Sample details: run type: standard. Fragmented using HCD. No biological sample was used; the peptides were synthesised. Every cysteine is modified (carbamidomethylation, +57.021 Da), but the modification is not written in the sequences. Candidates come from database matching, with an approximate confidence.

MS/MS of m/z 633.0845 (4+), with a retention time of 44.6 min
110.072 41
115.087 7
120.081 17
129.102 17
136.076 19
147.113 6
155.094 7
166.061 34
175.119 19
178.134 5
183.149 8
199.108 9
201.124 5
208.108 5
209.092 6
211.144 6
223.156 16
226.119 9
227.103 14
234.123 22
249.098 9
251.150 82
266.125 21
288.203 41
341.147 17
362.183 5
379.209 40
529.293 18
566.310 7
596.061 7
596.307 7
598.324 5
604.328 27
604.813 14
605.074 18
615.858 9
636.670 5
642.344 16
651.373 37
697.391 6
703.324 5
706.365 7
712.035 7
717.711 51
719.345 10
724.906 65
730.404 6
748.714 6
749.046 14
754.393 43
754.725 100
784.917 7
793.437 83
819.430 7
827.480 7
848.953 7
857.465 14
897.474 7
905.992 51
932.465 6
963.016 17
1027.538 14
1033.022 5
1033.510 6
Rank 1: IHQPENPQHFACLLGRLTELR [very high]
PTMs: only the fixed ones
Chemical formula: C111H177N35O31S
Calculated monoisotopic mass: 2528.3070 Da
Mass error: +0.7 ppm
Intensity explained: 66%
Cleavages seen: 13 of 20
Precursor neutral mass: 2528.309 Da
Fragment annotation:
175.119	y_1
288.203	y_2
615.858	y_10²⁺
651.373	y_11²⁺
724.906	y_12²⁺
793.437	y_13²⁺
529.293	y_13³⁺
857.465	y_14²⁺
905.992	y_15²⁺
604.328	y_15³⁺
963.016	y_16²⁺
642.344	y_16³⁺
1027.538	y_17²⁺
717.711	y_18³⁺
604.813	y_20⁴⁺
251.150	b_2
379.209	b_3
719.345	b_6
827.480	y_7-NH3
784.917	y_13-NH3²⁺
848.953	y_14-NH3²⁺
897.474	y_15-NH3²⁺
362.183	b_3-NH3
223.156	a_2
199.108	int PE-CO
209.092	int PE-H2O
226.119	int QP
227.103	int PE
266.125	int HQ
341.147	int PEN
110.072	immonium H
120.081	immonium F